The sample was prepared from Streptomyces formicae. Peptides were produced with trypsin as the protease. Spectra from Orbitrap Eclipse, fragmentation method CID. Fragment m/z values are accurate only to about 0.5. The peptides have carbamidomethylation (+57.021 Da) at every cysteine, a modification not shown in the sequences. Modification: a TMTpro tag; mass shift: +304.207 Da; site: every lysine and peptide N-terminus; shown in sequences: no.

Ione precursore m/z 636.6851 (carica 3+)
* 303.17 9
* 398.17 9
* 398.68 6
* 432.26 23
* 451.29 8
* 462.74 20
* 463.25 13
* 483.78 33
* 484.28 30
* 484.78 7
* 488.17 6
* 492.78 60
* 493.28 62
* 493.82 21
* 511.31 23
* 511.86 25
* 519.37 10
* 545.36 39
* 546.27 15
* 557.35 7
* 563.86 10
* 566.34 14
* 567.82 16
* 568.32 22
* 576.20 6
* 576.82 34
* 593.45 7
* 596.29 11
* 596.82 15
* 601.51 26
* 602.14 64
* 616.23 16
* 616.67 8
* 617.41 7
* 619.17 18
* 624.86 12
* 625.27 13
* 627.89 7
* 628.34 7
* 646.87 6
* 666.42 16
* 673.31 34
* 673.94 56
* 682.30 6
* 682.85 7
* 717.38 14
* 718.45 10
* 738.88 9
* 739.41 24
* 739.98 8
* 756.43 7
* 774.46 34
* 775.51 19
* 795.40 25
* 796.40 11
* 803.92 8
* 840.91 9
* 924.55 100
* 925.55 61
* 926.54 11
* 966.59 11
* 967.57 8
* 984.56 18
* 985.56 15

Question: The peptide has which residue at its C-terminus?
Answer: Arginine (R)

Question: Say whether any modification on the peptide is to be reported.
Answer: No modifications to list.

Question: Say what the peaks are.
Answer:
303.17 → y2
432.26 → y3
545.36 → y4
616.23 → y5
717.38 → y6
774.46 → y7
984.56 → y9
492.78 → y9 2+
557.35 → y10 2+
519.37 → b2
666.42 → b3
795.40 → b4
924.55 → b5
567.82 → b7 2+
596.29 → b8 2+
646.87 → b9 2+
739.41 → b11 2+
756.43 → y7-H2O
966.59 → y9-H2O
673.31 → b10-H2O 2+
546.27 → y4 iso1
775.51 → y7 iso1
796.40 → b4 iso1
925.55 → b5 iso1
967.57 → y9-H2O iso1

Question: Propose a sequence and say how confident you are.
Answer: TLFEEPIGTAIEQR
Reliability: almost certain, 99%

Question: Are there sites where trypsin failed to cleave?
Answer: Zero.

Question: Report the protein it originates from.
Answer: Beta-carotene ketolase (KY5_7666, A0A291QMH0), residues 168 to 181.

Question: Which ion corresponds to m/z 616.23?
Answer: The ion observed at m/z 616.23 is y5. It represents the last 5 residues (AIEQR), charge 1+.